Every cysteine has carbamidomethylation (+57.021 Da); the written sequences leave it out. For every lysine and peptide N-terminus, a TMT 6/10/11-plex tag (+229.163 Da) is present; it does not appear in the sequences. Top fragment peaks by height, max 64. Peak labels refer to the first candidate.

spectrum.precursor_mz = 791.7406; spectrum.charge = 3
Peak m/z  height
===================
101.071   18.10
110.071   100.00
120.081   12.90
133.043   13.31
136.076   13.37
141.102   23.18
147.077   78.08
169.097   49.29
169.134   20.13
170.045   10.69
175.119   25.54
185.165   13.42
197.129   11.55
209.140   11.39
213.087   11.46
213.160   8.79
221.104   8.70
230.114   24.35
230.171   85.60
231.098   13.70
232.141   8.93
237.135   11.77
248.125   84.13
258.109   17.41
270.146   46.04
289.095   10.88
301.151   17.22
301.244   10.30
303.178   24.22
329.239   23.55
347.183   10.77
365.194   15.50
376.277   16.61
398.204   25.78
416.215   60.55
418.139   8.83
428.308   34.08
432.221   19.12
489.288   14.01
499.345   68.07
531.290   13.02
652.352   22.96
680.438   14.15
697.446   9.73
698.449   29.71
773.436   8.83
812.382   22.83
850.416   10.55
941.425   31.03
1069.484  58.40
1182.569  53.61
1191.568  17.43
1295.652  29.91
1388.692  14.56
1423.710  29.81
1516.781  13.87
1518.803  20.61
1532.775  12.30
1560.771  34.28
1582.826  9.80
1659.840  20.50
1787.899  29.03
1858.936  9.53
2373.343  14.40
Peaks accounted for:
147.077	y1
248.125	y2
416.215	y4
489.288	b3
652.352	b4
812.382	b5
941.425	b6
1069.484	b7
1182.569	b8
1295.652	b9
1423.710	b10
1560.771	b11
1659.840	b12
1787.899	b13
1858.936	b14
230.114	y2-H2O
231.098	y2-NH3
301.151	y3-H2O
398.204	y4-H2O
1532.775	a11
141.102	internal-PA-CO
169.097	internal-PA
169.134	internal-VP-CO
197.129	internal-VP
209.140	internal-HV-CO
237.135	internal-HV
258.109	internal-EQ
270.146	internal-PAT
365.194	internal-QHV
418.139	internal-CEQ
101.071	immonium Q
110.071	immonium H
133.043	immonium C(cam)
136.076	immonium Y
230.171	intact tag
Candidate: SATYCEQLLQHVQAVPATQ
Confidence: secure
Modifications: only the fixed ones | Formula: C100[13C]4H166N27[15N]O33S | Calculated mass: 2372.1997 Da | Precursor mass error: +0.1 ppm | Taxon: Homo sapiens

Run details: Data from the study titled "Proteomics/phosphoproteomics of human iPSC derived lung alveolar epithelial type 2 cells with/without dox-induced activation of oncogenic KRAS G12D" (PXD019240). Taxon: Homo sapiens. Sample conditions: strain: iPSC line with NKX2-1 GFP and SFTPC tdTomato reporters; material: iPSC-derived alveolar epithelial type 2 cells; genotype: doxycycline-inducible KRAS G12D in AAVS1; extract: whole proteome; tmt mix: doxycycline vs vehicle. For digestion, trypsin was used. Data acquired on Q Exactive HF-X. Multiply charged fragments may be listed at their singly charged m/z, since the data were charge-deconvoluted.